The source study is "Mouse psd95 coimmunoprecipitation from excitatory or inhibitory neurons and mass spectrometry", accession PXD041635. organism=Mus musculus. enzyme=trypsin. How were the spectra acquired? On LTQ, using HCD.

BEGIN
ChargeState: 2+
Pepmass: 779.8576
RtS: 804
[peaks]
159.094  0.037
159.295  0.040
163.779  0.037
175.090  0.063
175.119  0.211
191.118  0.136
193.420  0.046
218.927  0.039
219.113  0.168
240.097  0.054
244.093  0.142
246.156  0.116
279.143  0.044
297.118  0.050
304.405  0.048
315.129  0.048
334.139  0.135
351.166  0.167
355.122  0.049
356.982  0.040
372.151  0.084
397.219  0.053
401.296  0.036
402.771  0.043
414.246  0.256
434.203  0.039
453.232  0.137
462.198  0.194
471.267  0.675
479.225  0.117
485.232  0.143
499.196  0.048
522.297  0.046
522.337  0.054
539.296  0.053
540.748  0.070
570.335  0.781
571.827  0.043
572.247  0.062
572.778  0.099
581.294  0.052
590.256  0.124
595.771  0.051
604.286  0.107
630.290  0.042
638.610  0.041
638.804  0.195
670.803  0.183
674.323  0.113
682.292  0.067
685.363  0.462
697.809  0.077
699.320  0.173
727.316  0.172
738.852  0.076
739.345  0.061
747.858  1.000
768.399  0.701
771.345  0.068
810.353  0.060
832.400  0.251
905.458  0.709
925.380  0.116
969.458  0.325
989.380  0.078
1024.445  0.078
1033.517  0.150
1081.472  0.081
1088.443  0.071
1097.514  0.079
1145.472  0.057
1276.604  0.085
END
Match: FADQQHM[Oxidation]DVGPAAR
Probability: 99%
Calculated mass: 1557.6994 Da
Precursor mass error: +0.8 ppm
Intensity explained: 84%
Bonds covered: 11 of 13
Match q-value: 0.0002
Peak labels: y(1) (175.12), a(2) (191.12), b(2) (219.11), internal DQ (244.09), y(2) (246.16), internal ADQ (315.13), b(3) (334.14), internal DQQ (372.15), y(4)-NH3 (397.22), y(4) (414.25), a(4) (434.20), y(9)-CH4SO²⁺ (453.23), b(4) (462.20), y(5) (471.27), y(9)²⁺ (485.23), internal HM[Oxidation]DV (499.20), y(10)-NH3²⁺ (540.75), y(6) (570.34), b(5)-H2O (572.25), b(5) (590.26), y(11)-H2O²⁺ (604.29), y(12)-CH4SO²⁺ (638.80), y(12)²⁺ (670.80), y(7) (685.36), y(13)-NH3²⁺ (697.81), a(6) (699.32), b(6) (727.32), p-CH4SO²⁺ (747.86), y(8)-CH4SO (768.40), p-NH3²⁺ (771.35), b(7)-CH4SO (810.35), y(8) (832.40), y(9)-CH4SO (905.46), b(8)-CH4SO (925.38), y(9) (969.46), b(8) (989.38), b(9)-CH4SO (1024.45), y(10)-CH4SO (1033.52), b(10)-CH4SO (1081.47), b(9) (1088.44), y(10) (1097.51), b(10) (1145.47), y(12)-CH4SO (1276.60)